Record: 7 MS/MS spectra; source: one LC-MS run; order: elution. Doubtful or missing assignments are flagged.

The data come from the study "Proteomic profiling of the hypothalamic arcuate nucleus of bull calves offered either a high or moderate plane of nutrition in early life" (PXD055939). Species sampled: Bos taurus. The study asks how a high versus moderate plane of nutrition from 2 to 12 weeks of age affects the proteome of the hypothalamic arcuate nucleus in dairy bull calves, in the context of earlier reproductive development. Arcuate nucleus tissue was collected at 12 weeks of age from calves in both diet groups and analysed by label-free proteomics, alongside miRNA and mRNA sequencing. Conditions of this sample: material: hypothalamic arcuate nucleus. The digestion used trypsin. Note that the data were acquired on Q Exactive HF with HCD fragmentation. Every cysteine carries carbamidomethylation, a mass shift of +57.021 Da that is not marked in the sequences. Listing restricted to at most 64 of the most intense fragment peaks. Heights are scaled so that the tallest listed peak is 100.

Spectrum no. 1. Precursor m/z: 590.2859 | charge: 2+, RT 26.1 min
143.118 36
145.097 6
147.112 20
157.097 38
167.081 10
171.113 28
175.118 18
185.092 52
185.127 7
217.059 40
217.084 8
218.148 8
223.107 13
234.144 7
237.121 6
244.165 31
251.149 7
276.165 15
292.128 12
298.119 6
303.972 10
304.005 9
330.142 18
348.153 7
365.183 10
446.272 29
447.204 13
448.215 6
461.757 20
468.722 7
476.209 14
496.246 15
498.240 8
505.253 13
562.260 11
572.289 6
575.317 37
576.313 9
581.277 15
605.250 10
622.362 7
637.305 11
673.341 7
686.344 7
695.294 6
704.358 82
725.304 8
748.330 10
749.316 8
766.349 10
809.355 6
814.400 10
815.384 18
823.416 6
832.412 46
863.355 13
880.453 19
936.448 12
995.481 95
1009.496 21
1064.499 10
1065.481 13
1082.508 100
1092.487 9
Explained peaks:
- 175.118: y1
- 276.165: y2
- 446.272: y4
- 575.317: y5
- 704.358: y6
- 832.412: y7
- 995.481: y8
- 498.240: y8++
- 1082.508: y9
- 185.092: b2
- 348.153: b3
- 476.209: b4
- 605.250: b5
- 686.344: y6-H2O
- 814.400: y7-H2O
- 815.384: y7-NH3
- 1064.499: y9-H2O
- 1065.481: y9-NH3
- 167.081: b2-H2O
- 330.142: b3-H2O
- 157.097: a2
- 448.215: a4
- 581.277: precursor-H2O++
- 143.118: internal AV-CO
- 171.113: internal AV
- 292.128: internal YQ
Candidates:
* PSYQEEAVTR: 99%
Molecular formula: C50H78N14O19
Cleavages seen: 8 of 9
Protein match: Tripeptidyl-peptidase 1 (TPP1, Q0V8B6)
Residues: 419-428

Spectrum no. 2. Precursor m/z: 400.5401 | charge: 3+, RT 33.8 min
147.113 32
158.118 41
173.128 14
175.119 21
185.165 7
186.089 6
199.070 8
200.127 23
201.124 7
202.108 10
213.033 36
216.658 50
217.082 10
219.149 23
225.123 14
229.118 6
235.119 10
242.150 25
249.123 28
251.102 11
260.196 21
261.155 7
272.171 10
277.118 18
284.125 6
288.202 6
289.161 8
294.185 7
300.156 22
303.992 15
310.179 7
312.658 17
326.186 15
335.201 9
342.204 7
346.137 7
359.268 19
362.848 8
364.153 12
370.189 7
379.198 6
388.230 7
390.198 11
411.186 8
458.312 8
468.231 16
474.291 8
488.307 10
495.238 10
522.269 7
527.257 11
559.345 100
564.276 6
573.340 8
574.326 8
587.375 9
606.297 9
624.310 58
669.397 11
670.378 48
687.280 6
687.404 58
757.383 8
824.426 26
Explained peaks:
- 147.113: y1
- 261.155: y2
- 390.198: y3
- 527.257: y4
- 624.310: y5
- 312.658: y5++
- 824.426: y7
- 606.297: y5-H2O
- 468.231: y8-H2O++
- 219.149: a2
Candidates:
* VFESLPHENK: 99%
Molecular formula: C54H82N14O17
Cleavages seen: 6 of 9

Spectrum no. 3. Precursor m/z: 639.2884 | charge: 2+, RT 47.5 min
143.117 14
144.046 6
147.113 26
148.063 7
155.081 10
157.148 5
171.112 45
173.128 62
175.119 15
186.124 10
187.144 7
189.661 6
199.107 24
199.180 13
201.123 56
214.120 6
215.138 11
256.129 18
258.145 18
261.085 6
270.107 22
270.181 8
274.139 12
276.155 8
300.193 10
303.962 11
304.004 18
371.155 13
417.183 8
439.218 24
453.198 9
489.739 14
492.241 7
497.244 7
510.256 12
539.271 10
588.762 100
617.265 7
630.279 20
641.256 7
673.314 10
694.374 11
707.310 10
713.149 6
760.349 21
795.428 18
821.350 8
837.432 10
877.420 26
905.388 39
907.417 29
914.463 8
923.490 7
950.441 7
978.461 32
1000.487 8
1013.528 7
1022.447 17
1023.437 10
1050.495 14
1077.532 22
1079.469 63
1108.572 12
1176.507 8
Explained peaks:
- 147.113: y1
- 276.155: y2
- 439.218: y3
- 510.256: y4
- 673.314: y5
- 760.349: y6
- 907.417: y7
- 1022.447: y8
- 1079.469: y9
- 1176.507: y10
- 588.762: y10++
- 199.107: b2
- 256.129: b3
- 371.155: b4
- 258.145: y2-H2O
- 492.241: y4-H2O
- 821.350: b8-H2O
- 171.112: a2
- 630.279: precursor-H2O++
- 155.081: internal PG
- 270.107: internal PGD
Candidates:
* TPGDFSYAYEK: 99%
Molecular formula: C59H80N12O20
Cleavages seen: 10 of 10
Protein match: Microtubule associated protein 1B (MAP1B, A0A3Q1MTY6)
Residues: 1859-1869

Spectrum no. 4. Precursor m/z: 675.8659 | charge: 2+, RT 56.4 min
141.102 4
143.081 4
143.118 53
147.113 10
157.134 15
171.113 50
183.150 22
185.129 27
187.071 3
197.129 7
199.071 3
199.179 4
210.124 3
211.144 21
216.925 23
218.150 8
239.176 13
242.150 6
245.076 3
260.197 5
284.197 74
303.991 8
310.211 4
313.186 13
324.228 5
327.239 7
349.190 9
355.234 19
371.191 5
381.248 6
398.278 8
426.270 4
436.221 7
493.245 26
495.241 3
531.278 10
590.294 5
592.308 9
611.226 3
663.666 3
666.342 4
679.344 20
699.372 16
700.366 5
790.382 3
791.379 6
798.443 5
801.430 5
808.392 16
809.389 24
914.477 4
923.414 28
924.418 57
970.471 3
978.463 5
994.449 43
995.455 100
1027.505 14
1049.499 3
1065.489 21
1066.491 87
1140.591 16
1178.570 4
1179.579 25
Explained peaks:
- 147.113: y1
- 531.278: y5
- 699.372: y7
- 798.443: y8
- 1027.505: y11
- 1140.591: y12
- 211.144: b2
- 324.228: b3
- 381.248: b4
- 183.150: a2
Candidates:
* PLLGGDVPAPEGTK: 80%

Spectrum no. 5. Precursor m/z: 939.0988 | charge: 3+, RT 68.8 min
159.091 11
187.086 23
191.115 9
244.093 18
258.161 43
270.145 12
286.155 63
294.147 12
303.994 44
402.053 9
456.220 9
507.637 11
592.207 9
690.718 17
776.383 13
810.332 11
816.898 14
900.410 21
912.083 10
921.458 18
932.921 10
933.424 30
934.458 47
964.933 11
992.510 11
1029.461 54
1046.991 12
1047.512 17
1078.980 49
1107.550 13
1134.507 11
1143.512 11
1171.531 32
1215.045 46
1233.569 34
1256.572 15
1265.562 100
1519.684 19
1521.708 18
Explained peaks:
- 294.147: y2
- 992.510: y8
- 1107.550: y9
- 1521.708: y13
- 900.410: y15++
- 964.933: y16++
- 1029.461: y17++
- 1078.980: y18++
- 1171.531: y20++
- 1215.045: y21++
- 1265.562: y22++
- 286.155: b2
- 1046.991: y18-CH4SO++
- 1134.507: y19-NH3++
- 1233.569: y22-CH4SO++
- 1256.572: y22-H2O++
- 456.220: b4-H2O
- 258.161: a2
- 933.424: precursor-NH3+++
- 159.091: imm. W
Candidates:
* VWTSGQVEEYDLDADDINSRVEM[+15.9949]K: 90%
Molecular formula: C119H183N31O46S
Cleavages seen: 11 of 23

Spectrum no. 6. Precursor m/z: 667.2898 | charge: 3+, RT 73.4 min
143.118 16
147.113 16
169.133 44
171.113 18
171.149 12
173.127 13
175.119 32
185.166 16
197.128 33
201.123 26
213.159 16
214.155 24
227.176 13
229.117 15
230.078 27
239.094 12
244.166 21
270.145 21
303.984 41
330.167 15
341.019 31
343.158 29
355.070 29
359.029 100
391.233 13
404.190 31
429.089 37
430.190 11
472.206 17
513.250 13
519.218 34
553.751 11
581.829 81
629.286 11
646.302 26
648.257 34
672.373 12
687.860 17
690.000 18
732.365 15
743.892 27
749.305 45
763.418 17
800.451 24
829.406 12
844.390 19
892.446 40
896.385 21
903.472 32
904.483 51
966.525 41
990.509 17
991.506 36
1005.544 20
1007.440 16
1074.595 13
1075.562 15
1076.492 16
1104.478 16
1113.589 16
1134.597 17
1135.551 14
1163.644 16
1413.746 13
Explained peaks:
- 175.119: y1
- 404.190: y3
- 519.218: y4
- 648.257: y5
- 749.305: y6
- 896.385: y7
- 646.302: b5
- 844.390: b7
- 1104.478: b9
- 171.113: a2
- 1076.492: a9
Candidates:
* TPYHFPTMEFTEN[+0.9840]NDR: 98%
Molecular formula: C88H122N22O30S
Cleavages seen: 8 of 15
Protein match: Clusterin (CLU, P17697)
Residues: 259-274

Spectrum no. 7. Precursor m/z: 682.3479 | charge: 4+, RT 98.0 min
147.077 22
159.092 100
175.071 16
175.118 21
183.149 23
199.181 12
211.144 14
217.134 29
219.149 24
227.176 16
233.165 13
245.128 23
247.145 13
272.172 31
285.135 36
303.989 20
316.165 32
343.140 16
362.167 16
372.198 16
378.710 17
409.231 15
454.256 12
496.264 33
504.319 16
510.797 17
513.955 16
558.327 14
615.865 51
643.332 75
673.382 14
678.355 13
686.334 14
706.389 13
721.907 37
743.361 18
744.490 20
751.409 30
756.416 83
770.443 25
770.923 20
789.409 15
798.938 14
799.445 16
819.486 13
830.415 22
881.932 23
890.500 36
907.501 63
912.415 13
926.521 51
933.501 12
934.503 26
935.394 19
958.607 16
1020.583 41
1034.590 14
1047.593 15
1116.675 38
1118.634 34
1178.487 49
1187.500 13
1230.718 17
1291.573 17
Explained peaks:
- 175.118: y1
- 751.409: y6
- 907.501: y8
- 454.256: y8++
- 1020.583: y9
- 510.797: y9++
- 1230.718: y11
- 615.865: y11++
- 673.382: y12++
- 721.907: y13++
- 770.443: y14++
- 513.955: y14+++
- 798.938: y15++
- 789.409: y21+++
- 175.071: b2
- 1187.500: b10
- 217.134: y3-NH3++
- 558.327: y10-H2O++
- 343.140: b3-H2O
- 147.077: a2
- 159.092: imm. W
- 799.445: y15++ isotope
Candidates:
* SSWWAHVEM[+15.9949]GPPDPILGVTEAFKR: 85%
Molecular formula: C125H184N32O35S
Cleavages seen: 11 of 23